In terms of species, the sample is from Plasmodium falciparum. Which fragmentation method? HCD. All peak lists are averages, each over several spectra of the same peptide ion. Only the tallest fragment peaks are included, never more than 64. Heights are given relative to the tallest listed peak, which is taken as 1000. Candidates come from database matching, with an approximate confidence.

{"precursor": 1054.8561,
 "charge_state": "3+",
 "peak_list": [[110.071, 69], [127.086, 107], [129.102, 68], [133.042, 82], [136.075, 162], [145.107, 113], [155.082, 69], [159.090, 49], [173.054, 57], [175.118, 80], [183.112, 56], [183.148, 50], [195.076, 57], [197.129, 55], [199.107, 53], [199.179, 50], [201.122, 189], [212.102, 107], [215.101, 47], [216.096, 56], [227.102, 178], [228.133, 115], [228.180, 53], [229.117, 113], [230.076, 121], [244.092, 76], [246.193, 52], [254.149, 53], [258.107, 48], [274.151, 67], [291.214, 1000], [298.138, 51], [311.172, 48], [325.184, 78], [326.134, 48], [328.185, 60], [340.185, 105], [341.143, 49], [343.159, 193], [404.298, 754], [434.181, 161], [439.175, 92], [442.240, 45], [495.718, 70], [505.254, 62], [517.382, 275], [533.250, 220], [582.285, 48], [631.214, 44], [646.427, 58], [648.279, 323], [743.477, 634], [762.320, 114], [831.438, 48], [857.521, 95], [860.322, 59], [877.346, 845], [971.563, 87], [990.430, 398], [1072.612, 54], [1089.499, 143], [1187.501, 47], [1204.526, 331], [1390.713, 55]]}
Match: [iTRAQ4plex]-EC[Carbamidomethyl]VDNDLVDILNDISAC[Carbamidomethyl]TNNPEIIK[iTRAQ4plex]
Confidence: 0.99
Modifications: an iTRAQ 4-plex tag on the N-terminus, carbamidomethylation on C2, carbamidomethylation on C17 and an iTRAQ 4-plex tag on K25; Elemental formula: C127[13C]6H220N34[15N]2O48S2; Calculated mass: 3161.5464 Da; Backbone bonds with an ion: 18 of 24; Order not fixed by the main ion series: I10-I14, S15-C17
Peak identities:
| m/z | ion |
|---|---|
| 133.042 | imm. C(cam) |
| 145.107 | cleaved tag |
| 183.112 | IS-H2O internal |
| 199.107 | PE-CO internal |
| 201.122 | IS internal |
| 212.102 | NP internal |
| 215.101 | VD internal |
| 216.096 | TN internal |
| 227.102 | PE internal |
| 228.133 | LN internal |
| 229.117 | DL internal |
| 230.076 | DN internal |
| 274.151 | b1+ |
| 291.214 | y1+ |
| 328.185 | DLV internal |
| 340.185 | PEI internal |
| 341.143 | NPE internal |
| 343.159 | NDL internal |
| 404.298 | y2+ |
| 434.181 | b2+ |
| 505.254 | a3+ |
| 517.382 | y3+ |
| 533.250 | b3+ |
| 646.427 | y4+ |
| 648.279 | b4+ |
| 743.477 | y5+ |
| 762.320 | b5+ |
| 857.521 | y6+ |
| 860.322 | b6-NH3+ |
| 877.346 | b6+ |
| 971.563 | y7+ |
| 990.430 | b7+ |
| 1072.612 | y8+ |
| 1089.499 | b8+ |
| 1187.501 | b9-NH3+ |
| 1204.526 | b9+ |
| 1390.713 | y11+ |